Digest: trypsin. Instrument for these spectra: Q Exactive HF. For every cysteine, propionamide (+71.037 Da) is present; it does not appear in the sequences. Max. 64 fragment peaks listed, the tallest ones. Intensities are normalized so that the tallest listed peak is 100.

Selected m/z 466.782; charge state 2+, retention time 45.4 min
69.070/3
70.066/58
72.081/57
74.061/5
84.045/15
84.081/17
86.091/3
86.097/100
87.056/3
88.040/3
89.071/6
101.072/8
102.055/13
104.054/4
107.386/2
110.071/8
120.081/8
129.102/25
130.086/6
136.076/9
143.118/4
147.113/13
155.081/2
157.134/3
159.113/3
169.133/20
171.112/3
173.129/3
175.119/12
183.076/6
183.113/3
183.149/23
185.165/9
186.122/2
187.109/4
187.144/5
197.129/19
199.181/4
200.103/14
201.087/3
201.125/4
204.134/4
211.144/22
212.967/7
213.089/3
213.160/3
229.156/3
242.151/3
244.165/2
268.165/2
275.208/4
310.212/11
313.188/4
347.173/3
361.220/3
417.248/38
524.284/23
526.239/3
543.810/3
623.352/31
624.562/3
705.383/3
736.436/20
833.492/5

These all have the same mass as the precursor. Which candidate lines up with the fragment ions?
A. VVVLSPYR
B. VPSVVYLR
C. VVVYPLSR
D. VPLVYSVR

It's D: VPLVYSVR. Counting the matched b and y ions gives 3 for A, 5 for B, 3 for C and 9 for D.

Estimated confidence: 99%
Peak assignments: {"imm(P)": 70.07, "imm(V)": 72.08, "imm(L/I)": 86.10, "imm(Y)": 136.08, "int(SV-CO)": 159.11, "a2": 169.13, "y1": 175.12, "int(PL-CO)": 183.15, "int(LV-CO)": 185.17, "int(SV)": 187.11, "b2": 197.13, "int(PL)": 211.14, "int(LV)": 213.16, "b3": 310.21, "y3": 361.22, "y7++": 417.25, "y4": 524.28, "y5": 623.35, "y6": 736.44, "y7": 833.49}